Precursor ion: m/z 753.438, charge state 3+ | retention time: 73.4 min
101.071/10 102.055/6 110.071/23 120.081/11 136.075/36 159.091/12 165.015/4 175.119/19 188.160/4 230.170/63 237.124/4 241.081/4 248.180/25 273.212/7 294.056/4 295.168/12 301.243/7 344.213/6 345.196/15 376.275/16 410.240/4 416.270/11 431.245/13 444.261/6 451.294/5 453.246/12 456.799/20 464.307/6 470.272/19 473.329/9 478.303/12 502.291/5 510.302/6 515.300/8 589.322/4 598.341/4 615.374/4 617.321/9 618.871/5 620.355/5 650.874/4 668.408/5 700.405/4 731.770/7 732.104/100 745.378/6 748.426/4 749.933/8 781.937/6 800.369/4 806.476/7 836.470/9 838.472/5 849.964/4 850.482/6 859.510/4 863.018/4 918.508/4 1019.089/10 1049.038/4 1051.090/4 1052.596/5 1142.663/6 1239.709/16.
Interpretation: (tmt)-DVAM(ox)K(tmt)PPSVYLLPPTR (confidence 99%)
Explained intensity: 50%
Bond coverage: 11 of 15
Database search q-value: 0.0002
Observed mass: 2257.292 Da
Stretches of unproven order: M4-K5, P7-S8, P13-T15
Fragment matches:
imm. Y: 136.075
y1: 175.119
cleaved tag: 230.170
b1: 345.196
a2: 416.270
b2: 444.261
y4-NH3: 453.246
y4: 470.272
b5²⁺: 510.302
b3: 515.300
b7-H2O²⁺: 598.341
y11²⁺: 620.355
b8²⁺: 650.874
b9²⁺: 700.405
parent-CH4SO³⁺: 732.104
b10²⁺: 781.937
b11²⁺: 838.472
y7: 859.510
y10: 1142.663
y11: 1239.709

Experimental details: Taxon: Bos taurus. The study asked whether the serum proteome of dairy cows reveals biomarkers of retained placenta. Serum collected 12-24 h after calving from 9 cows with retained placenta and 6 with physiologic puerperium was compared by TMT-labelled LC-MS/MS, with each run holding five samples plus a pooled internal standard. Experimental condition: material: serum; time: 12-24 h after calving; mixed groups: retained placenta and physiologic puerperium samples plus pooled internal standard. The enzyme used for digestion was trypsin. Run on Q Exactive.